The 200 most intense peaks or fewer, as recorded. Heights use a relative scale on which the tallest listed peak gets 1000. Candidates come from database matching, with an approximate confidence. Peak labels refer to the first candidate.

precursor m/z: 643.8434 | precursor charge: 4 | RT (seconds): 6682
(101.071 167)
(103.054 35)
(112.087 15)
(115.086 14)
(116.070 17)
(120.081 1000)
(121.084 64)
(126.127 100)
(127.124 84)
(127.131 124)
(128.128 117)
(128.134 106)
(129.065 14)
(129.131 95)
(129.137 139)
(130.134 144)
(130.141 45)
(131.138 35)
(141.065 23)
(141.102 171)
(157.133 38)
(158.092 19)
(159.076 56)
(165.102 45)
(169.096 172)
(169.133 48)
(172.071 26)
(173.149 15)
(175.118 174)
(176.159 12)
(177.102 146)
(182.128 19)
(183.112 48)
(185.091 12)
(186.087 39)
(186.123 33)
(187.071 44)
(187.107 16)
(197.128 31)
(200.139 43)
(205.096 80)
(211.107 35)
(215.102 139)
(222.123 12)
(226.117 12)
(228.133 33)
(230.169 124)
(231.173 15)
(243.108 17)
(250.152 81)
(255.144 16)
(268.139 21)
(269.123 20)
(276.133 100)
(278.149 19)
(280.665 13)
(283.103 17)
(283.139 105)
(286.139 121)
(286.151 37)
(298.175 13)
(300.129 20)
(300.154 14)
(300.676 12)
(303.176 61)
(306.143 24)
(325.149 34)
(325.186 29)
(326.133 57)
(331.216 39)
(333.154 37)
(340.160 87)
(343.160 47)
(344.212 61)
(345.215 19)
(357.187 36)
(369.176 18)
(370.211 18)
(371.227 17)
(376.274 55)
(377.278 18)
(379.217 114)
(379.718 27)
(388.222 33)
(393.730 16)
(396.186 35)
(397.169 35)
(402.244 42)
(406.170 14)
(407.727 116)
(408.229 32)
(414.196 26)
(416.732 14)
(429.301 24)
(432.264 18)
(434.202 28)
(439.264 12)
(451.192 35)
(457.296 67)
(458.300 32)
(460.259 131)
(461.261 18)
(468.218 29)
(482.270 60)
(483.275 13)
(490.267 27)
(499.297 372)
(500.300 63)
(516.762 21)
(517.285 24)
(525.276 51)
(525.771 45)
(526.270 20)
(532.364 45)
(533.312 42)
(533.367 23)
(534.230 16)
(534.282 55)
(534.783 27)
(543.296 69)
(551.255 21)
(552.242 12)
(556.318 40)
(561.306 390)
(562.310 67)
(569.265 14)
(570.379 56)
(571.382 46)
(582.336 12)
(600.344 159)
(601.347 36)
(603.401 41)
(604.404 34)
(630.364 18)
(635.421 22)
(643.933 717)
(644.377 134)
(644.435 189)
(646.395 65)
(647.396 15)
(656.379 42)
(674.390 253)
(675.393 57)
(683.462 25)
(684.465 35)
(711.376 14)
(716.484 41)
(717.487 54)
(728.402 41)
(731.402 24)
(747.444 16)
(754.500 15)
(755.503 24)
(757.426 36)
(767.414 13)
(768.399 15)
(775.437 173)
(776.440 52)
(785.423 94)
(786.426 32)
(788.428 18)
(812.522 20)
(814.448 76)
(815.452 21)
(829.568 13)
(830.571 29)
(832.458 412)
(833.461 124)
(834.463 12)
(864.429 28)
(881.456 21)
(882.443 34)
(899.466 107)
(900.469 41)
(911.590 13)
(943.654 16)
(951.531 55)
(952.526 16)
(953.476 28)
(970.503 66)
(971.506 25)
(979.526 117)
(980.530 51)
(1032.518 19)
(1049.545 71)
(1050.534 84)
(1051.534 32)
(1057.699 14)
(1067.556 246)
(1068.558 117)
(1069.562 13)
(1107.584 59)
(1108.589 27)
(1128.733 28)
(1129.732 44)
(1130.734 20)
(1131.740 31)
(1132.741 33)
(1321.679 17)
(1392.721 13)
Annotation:
  175.118 y1 +R
  303.176 y2 +Q
  402.244 y3 +V
  499.297 y4 +P
  250.152 y4++
  600.344 y5 +T
  300.676 y5++
  728.402 y6 +Q
  785.423 y7 +G
  899.466 y8 +N
  970.503 y9 +A
  1067.556 y10 +P
  534.282 y10++
  331.216 b1 +(+229.16)-T
  460.259 b2 +E
  561.306 b3 +T
  674.390 b4 +I
  775.437 b5 +T
  832.458 b6 +G
  979.526 b7 +F
  1107.584 b8 +Q
  1321.679 b10 +VD
  1392.721 b11 +A
  158.092 y1-NH3
  286.151 y2-NH3
  482.270 y4-NH3
  582.336 y5-H2O
  711.376 y6-NH3
  767.414 y7-H2O
  768.399 y7-NH3
  881.456 y8-H2O
  882.443 y8-NH3
  953.476 y9-NH3
  1049.545 y10-H2O
  1050.534 y10-NH3
  525.276 y10-H2O++
  525.771 y10-NH3++
  543.296 b3-H2O
  656.379 b4-H2O
  757.426 b5-H2O
  814.448 b6-H2O
  432.264 a2
  533.312 a3
  646.395 a4
  747.444 a5
  951.531 a7
  141.065 internal-TG-H2O
  141.102 internal-PA-CO
  159.076 internal-TG
  169.096 internal-PA
  169.133 internal-PV-CO
  172.071 internal-NG
  177.102 internal-GF-CO
  186.087 internal-AN
  187.071 internal-DA
  187.107 internal-VD-CO
  197.128 internal-PV
  200.139 internal-QV-CO
  205.096 internal-GF
  215.102 internal-VD
  228.133 internal-QV
  243.108 internal-ANG
  276.133 internal-FQ
  283.139 internal-PAN
  286.139 internal-VDA
  298.175 internal-TPV
  300.129 internal-NGQ
  300.154 internal-DAI
  306.143 internal-TGF
  325.186 internal-PVQ
  333.154 internal-GFQ
  340.160 internal-PANG
  343.160 internal-QVD
  414.196 internal-QVDA
  434.202 internal-TGFQ
  468.218 internal-PANGQ
  569.265 internal-PANGQT
  101.071 imm(Q)
  112.087 imm(R-NH3)
  120.081 imm(F)
  230.169 cleaved tag
  126.127 reporter ion
  127.124 reporter ion
  127.131 reporter ion
  128.128 reporter ion
  128.134 reporter ion
  129.131 reporter ion
  129.137 reporter ion
  130.134 reporter ion
  130.141 reporter ion
  131.138 reporter ion
  121.084 imm(F) 13C
  231.173 cleaved tag 13C
  461.261 b2 13C
  483.275 y4-NH3 13C
  500.300 y4 13C
  526.270 y10-NH3++ 13C
  534.783 y10++ 13C
  562.310 b3 13C
  601.347 y5 13C
  647.396 a4 13C
  675.393 b4 13C
  776.440 b5 13C
  786.426 y7 13C
  815.452 b6-H2O 13C
  833.461 b6 13C
  834.463 b6 13C2
  900.469 y8 13C
  952.526 a7 13C
  971.506 y9 13C
  980.530 b7 13C
  1051.534 y10-NH3 13C
  1068.558 y10 13C
  1069.562 y10 13C2
  1108.589 b8 13C
Top candidate: (+229.16)-TETITGFQVDAIPANGQTPVQR 0.99
Molecular formula: C109[13C]4H183N30[15N]O37; Mass error: -2.0 ppm; Share of listed intensity explained: 73%; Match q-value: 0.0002; From protein: Fibronectin (Fn1, P11276); Location: 1928-1949; Organism: Mus musculus; Precursor neutral mass: 2571.344 Da; Order not fixed by the main ion series: V9-D10

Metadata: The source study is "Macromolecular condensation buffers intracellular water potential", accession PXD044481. Biological source: Mus musculus. Conditions of this sample: material: primary lung fibroblasts; tmt channels: control, hypoosmotic, hyperosmotic, low temperature, high temperature (duplicates) mixed in one run. The protease here was trypsin. These are HCD spectra acquired on Q Exactive.